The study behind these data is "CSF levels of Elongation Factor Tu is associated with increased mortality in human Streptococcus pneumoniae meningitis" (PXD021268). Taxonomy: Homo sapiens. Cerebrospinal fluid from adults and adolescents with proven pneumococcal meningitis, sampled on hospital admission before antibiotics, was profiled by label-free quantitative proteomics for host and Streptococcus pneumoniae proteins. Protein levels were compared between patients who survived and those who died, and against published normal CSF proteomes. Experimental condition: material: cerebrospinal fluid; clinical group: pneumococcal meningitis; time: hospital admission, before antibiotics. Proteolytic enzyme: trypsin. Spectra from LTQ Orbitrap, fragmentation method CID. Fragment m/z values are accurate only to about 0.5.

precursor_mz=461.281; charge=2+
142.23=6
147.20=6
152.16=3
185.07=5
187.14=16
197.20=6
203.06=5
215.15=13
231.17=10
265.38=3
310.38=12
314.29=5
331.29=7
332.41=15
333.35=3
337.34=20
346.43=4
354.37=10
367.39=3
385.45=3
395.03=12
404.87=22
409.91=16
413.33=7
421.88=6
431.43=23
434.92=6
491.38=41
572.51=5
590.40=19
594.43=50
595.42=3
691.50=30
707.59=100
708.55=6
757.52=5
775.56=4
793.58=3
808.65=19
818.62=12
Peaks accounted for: 147.20 = y1, 332.41 = y3, 431.43 = y4, 594.43 = y5, 707.59 = y6, 354.37 = y6++, 808.65 = y7, 404.87 = y7++, 215.15 = b2, 491.38 = b4, 590.40 = b5, 775.56 = b7, 314.29 = y3-H2O, 413.33 = y4-H2O, 197.20 = b2-H2O, 310.38 = b3-H2O, 572.51 = b5-H2O, 757.52 = b7-H2O, 187.14 = a2, 595.42 = y5 iso1, 708.55 = y6 iso1
Proposed peptides:
1) LTLYVGKK | 0.99
Molecular formula: C44H76N10O11; Termini: one end was not made by the enzyme; Residues whose order the peaks leave open: G6-K7